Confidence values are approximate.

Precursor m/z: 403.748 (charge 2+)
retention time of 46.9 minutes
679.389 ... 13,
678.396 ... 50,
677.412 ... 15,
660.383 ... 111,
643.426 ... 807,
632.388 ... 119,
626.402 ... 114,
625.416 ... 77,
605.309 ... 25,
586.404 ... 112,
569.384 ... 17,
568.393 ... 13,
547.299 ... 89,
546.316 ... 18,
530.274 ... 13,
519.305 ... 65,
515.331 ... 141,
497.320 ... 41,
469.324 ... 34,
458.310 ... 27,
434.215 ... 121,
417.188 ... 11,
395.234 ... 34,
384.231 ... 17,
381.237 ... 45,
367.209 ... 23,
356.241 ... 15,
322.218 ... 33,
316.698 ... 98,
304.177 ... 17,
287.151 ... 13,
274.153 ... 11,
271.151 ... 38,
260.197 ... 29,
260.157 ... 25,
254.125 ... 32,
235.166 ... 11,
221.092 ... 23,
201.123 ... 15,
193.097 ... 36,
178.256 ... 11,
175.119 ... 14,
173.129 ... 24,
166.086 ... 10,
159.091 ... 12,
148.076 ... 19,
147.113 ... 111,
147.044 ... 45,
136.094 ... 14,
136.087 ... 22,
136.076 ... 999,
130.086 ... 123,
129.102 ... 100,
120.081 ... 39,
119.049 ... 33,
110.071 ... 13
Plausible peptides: {"YRGGLLK": "uncertain"}
Observed mass: 805.481 Da
Labelled peaks: 147.11 = y(1), 260.20 = y(2), 643.43 = y(6), 322.22 = y(6) 2+, 434.22 = b(4), 547.30 = b(5), 274.15 = b(5) 2+, 660.38 = b(6), 129.10 = y(1)-H2O, 130.09 = y(1)-NH3, 626.40 = y(6)-NH3, 417.19 = b(4)-NH3, 530.27 = b(5)-NH3, 519.31 = a(5), 632.39 = a(6), 395.23 = precursor-NH3 2+, 271.15 = internal RGG, 136.08 = imm Y

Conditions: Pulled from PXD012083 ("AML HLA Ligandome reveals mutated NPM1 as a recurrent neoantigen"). Taxonomy: Homo sapiens. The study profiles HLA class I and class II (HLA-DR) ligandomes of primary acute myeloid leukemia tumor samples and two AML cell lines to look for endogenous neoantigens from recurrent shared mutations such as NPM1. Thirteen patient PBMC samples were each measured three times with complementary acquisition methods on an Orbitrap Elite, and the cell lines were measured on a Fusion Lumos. Recorded for this sample: clinical group: acute myeloid leukemia; extract: HLA-bound peptides (immunoprecipitation). No digest: the peptides were measured without adding a protease. The method of fragmentation was HCD.